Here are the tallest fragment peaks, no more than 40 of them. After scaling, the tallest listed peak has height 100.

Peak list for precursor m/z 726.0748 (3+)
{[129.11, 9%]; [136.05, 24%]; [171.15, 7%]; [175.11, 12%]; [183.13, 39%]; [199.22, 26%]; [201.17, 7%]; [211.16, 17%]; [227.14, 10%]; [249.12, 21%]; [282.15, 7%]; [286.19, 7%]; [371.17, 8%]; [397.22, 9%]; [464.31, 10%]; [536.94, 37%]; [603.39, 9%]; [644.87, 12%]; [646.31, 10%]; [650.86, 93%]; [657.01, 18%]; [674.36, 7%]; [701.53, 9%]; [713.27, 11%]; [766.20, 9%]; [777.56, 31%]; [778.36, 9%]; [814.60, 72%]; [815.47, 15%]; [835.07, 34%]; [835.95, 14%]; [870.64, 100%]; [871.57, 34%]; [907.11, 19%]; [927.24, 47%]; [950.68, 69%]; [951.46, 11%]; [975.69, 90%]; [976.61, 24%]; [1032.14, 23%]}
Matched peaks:
* 870.64 = y7 or y15 2+
* 650.86 = y17 3+
* 975.69 = y17 2+
* 927.24 = y16 2+
* 835.07 = y14 2+
* 777.56 = y13 2+
* 199.22 = a2
* 1032.14 = y18 2+
* 657.01 = y11 2+
* 175.11 = y1
* 644.87 = b12-H2O 2+ or y17-H2O 3+
* 713.27 = y12 2+
* 464.31 = y8 2+
* 227.14 = b2
* 766.20 = b14-H2O 2+
* 371.17 = y6 2+
Sequences that fit:
#1 LLPLADQIQQEGEIRPTVR, probability 99%
Chemical formula: C95H162N28O30
Calculated mass: 2175.2012 Da
Error: +0.6 ppm
Matched intensity: 52%
Bonds covered: 10 of 18
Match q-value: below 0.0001
Precursor neutral mass: 2175.203 Da
Order taken from the database: L4-A5, Q9-E11, G12-E13, I14-V18

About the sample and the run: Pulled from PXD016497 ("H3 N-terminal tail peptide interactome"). Species sampled: Xenopus laevis. The sample was digested using trypsin. The mass spectrometer used was Orbitrap Fusion, with HCD as the fragmentation method. Fragment masses are of low resolution, good to about 0.5 m/z.